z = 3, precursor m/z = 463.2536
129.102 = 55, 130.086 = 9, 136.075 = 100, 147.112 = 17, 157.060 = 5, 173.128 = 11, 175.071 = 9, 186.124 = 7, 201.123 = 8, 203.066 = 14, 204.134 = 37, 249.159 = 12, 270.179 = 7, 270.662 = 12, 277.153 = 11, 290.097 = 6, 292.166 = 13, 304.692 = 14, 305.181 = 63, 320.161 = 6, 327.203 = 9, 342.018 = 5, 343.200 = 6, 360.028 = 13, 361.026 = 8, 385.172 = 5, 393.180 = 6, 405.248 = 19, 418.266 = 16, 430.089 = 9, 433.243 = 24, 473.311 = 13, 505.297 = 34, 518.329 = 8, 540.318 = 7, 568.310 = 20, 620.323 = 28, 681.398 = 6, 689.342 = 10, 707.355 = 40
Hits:
- YKIYLSDSLTGK: 99%
Mods: none
Molecular formula: C64H102N14O20
Theoretical neutral mass: 1386.7395 Da
Precursor mass error: -0.4 ppm
Matched intensity: 78%
Bonds covered: 10 of 11
Source protein: Target of Nesh-SH3 (ABI3BP, Q7Z7G0)
Residues: 980-991
Taxon: Homo sapiens
Observed mass: 1386.739 Da
Order not shown by the fragments: Y1-K2
Interpreted peaks:
129.102: y1-H2O
130.086: y1-NH3
136.075: imm. Y
147.112: y1
175.071: int. SD-CO
186.124: y2-H2O
201.123: y4-NH3^2+
203.066: int. SD
204.134: y2
249.159: int. IY-CO
277.153: int. IY
290.097: int. SDS
292.166: b2
305.181: y3
405.248: b3
418.266: y4
505.297: y5
518.329: int. KIYL
540.318: a4
568.310: b4
620.323: y6
681.398: b5
689.342: y7-H2O
707.355: y7

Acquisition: Origin (species): Homo sapiens. Recorded for this sample: material: intervertebral disc; clinical group: degenerative disc disease. The peptides result from digestion with trypsin. Note that the data were acquired on Q Exactive HF with HCD fragmentation.